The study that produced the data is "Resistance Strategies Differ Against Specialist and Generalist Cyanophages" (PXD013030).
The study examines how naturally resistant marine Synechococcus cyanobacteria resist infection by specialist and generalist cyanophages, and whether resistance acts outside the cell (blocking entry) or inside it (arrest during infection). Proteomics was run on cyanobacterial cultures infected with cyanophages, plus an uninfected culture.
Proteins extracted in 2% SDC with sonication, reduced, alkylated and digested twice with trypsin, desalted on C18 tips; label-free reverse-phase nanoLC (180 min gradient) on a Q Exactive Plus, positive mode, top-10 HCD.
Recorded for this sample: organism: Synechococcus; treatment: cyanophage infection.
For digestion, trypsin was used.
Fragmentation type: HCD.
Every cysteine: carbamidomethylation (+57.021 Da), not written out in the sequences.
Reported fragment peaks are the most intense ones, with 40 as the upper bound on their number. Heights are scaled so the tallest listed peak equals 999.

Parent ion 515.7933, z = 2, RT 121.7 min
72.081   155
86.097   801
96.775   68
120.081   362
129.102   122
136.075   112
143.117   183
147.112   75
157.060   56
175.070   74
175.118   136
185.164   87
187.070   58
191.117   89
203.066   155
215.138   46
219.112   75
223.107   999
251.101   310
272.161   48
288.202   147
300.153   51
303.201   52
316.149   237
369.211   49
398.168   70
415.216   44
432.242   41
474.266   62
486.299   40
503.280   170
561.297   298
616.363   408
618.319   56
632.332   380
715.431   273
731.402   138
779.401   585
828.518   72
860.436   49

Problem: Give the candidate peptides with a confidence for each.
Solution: SDLVIAEGVK 0.99

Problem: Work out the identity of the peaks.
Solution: Imm-L/I (86.097); y6 (616.363); y7 (715.431); b3 (316.149); y5 (503.280); Imm-V (72.081); b2 (203.066); y1-18 (129.102); y1 (147.112); a2 (175.070); y8 (828.518); y3 (303.201); b4 (415.216); y4 (432.242)

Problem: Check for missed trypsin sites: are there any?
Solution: Missed sites: 0.

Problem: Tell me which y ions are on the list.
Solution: y1, y3, y4, y5, y6, y7 and y8.

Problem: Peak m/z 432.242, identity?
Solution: The peak at m/z 432.242 is assigned to y4, which represents the last 4 residues (EGVK), charge 1+.

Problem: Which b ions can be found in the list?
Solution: b2, b3 and b4.